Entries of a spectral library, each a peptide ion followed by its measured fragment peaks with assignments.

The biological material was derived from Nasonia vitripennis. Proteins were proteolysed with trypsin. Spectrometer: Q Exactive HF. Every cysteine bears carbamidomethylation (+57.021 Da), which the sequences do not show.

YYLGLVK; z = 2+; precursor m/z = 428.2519
136.075  100 <imm(Y)>
86.097  71 <imm(L/I)>
120.081  37
299.138  32 <a2+>
529.369  24 <y5+>
129.102  21 <y1-H2O+>
359.027  20
72.081  19 <imm(V)>
70.066  16
147.112  15 <y1+>
84.081  14 <imm(K-NH3)>
175.119  11
201.123  10
284.196  9 <internal LGL>
416.287  9 <y4+>
130.086  8 <y1-NH3+>
246.180  8 <y2+>
84.045  7
110.072  6
130.065  6
692.428  6 <y6+>
98.984  5
235.107  5
157.133  5
327.133  5 <b2+>
208.952  5
334.176  4 <internal YLG>
74.060  4
355.269  4
185.164  4
341.016  4
199.180  4
541.342  3
167.055  3
101.071  3
249.158  3
359.262  2 <y3+>
91.058  2
595.258  2
147.044  2
379.207  2
270.182  2 <internal GLV>
171.112  2 <internal LG>
197.129  2
233.164  2
143.119  2 <internal LG-CO>
158.092  2
112.087  2
183.148  2
294.180  2
104.053  1
88.040  1
322.189  1
187.106  1
272.169  1
444.291  1
102.055  1
383.265  1 <internal LGLV>
288.202  1
119.049  1
175.086  1
128.107  1
185.128  1
229.118  1
218.149  1
146.059  1
447.256  1 <internal YLGL>
226.116  1
69.070  1
173.127  1
82.443  1
579.315  1
107.726  1
228.170  1 <y2-H2O+>
216.142  1
115.087  1
193.097  1
87.056  1
133.085  1
Reliability: very strong, 99%